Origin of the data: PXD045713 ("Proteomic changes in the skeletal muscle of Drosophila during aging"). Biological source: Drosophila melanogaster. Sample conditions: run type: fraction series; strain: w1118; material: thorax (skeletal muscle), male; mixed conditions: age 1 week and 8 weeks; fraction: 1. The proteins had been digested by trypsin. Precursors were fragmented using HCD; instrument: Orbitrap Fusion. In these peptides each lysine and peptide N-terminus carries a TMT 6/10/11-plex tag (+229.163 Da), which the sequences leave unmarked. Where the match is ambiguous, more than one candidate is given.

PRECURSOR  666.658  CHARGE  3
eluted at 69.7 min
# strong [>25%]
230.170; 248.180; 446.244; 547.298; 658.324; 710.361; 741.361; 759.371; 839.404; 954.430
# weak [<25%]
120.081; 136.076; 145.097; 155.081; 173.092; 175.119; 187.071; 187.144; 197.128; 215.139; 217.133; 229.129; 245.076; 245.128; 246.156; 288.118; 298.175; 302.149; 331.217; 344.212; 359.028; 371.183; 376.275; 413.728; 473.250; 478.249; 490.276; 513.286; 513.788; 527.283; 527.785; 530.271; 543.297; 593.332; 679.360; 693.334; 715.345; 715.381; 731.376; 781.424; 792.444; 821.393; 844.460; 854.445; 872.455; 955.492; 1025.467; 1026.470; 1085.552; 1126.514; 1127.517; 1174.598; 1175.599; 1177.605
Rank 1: TDPDTLTADEYGPFAR, very strong, 99%
Mods: only the fixed ones
Monoisotopic mass: 1996.9581 Da
Intensity explained: 82%
Bonds covered: 14 of 15
Neutral mass: 1996.952 Da
Residues the ladder does not order: P13-F14
Ions assigned:
y1 +R 175.12
y2 +A 246.16
y4 +PF 490.28
y5 +G 547.30
y6 +Y 710.36
y7 +E 839.40
y8 +D 954.43
y9 +A 1025.47
y10 +T 1126.51
b1 +T 331.22
b2 +D 446.24
b3 +P 543.30
b4 +D 658.32
b5 +T 759.37
b6 +L 872.46
y2-NH3 229.13
y4-NH3 473.25
y5-NH3 530.27
y6-NH3 693.33
y7-H2O 821.39
b5-H2O 741.36
b6-H2O 854.45
b7-H2O 955.49
a5 731.38
a6 844.46
internal TA-CO 145.10
internal GP 155.08
internal TA 173.09
internal AD 187.07
internal TL-CO 187.14
internal TL-H2O 197.13
internal TL 215.14
internal PF-CO 217.13
internal DE 245.08
internal PF 245.13
internal TAD 288.12
internal GPF 302.15
immonium F 120.08
immonium Y 136.08
cleaved tag 230.17
y9 iso1 1026.47
y10 iso1 1127.52